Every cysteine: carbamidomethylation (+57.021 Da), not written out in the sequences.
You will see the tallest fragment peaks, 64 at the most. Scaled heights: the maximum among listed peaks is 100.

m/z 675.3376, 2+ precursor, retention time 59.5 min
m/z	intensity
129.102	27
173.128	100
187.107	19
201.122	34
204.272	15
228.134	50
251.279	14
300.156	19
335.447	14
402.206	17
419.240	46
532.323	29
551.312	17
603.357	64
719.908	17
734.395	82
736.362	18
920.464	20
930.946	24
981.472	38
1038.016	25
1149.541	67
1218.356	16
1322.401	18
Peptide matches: {"SIDNWMALPFR": "99%"}
PTMs: none | Calculated monoisotopic mass: 1348.6598 Da | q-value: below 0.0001 | Protein match: Regulator of spindle assembly protein 2 (rsa-2, G5EFV3) | Neutral mass: 1348.661 Da
Peak annotations: 173.128 [a2], 201.122 [b2], 402.206 [y3-NH3], 419.240 [y3], 532.323 [y4], 603.357 [y5], 734.395 [y6], 920.464 [y7], 1149.541 [y9]

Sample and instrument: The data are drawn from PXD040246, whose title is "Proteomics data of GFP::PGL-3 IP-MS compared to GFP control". The sample was prepared from Caenorhabditis elegans. Sample details: material: embryos; treatment: heat stress (26 °C); extract: GFP-Trap immunoprecipitation. The protease here was trypsin. Fragmentation: HCD; instrument: Orbitrap Exploris 480.